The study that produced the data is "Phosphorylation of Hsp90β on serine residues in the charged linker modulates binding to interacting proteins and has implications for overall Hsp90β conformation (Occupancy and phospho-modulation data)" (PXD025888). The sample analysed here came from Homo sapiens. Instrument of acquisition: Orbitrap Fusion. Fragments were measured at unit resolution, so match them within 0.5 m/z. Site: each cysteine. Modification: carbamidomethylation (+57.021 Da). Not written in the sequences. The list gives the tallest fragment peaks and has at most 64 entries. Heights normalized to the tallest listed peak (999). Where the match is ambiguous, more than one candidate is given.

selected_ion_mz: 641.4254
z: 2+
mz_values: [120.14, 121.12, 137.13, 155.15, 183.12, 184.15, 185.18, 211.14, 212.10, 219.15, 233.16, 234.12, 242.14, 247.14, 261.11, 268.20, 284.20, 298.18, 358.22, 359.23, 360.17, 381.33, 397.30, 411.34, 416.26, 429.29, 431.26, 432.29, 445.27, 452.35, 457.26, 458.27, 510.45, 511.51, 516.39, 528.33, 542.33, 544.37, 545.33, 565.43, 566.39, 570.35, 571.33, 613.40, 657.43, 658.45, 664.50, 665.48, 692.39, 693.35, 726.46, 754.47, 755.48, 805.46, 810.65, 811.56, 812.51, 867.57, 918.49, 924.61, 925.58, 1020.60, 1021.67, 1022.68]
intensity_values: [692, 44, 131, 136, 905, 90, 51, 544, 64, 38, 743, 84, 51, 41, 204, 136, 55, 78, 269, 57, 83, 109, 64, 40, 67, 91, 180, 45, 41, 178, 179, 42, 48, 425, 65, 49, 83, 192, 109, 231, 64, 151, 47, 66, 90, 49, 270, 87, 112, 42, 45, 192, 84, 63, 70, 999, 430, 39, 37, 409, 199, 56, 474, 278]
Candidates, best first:
  LFPLFVLALLK[Label:13C(6)15N(2)], confident, 99%
Mass error: +0.8 ppm
Matched intensity: 59%
Protein match: Protein transport protein Sec24A (SEC24A, O95486)
Residues: 898-908
Neutral mass: 1280.836 Da
Peak labels:
811.56,y(7)+
233.16,a(2)+
120.14,immonium F
1021.67,y(9)+
812.51,y(7)+ 13C
511.51,y(9)++
924.61,y(8)+
1022.68,y(9)+ 13C
664.50,y(6)+
358.22,b(3)+
565.43,y(5)+
261.11,b(2)+
925.58,y(8)+ 13C
452.35,y(4)+
155.15,y(1)+
268.20,y(2)+
137.13,y(1)-H2O+
381.33,y(3)+
665.48,y(6)+ 13C
566.39,y(5)+ 13C
359.23,b(3)+ 13C